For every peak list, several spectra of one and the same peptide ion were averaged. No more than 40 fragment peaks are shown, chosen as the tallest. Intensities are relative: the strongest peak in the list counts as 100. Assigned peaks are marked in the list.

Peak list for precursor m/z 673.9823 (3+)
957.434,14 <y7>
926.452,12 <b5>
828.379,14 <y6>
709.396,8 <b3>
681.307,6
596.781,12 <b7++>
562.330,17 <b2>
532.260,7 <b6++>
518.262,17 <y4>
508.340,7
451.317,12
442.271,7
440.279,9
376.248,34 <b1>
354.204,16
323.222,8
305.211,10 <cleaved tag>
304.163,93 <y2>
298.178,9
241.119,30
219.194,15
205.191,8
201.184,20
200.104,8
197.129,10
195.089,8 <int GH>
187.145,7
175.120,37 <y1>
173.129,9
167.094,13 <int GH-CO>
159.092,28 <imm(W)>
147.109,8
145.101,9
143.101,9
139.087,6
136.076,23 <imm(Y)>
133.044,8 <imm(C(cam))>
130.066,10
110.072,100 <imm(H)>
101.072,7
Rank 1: [+304.2054]-AWFC[+57.0215]GHEFYVDER (confidence 0.99)
Molecular formula: C86[13C]7H126N23[15N]O25S; Calculated monoisotopic mass: 2018.9252 Da; Share of listed intensity explained: 66%; Bonds covered: 9 of 12; Residues whose order the peaks leave open: C4-G5, F8-Y9, V10-D11

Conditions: Source species: Escherichia coli. The method of fragmentation was HCD.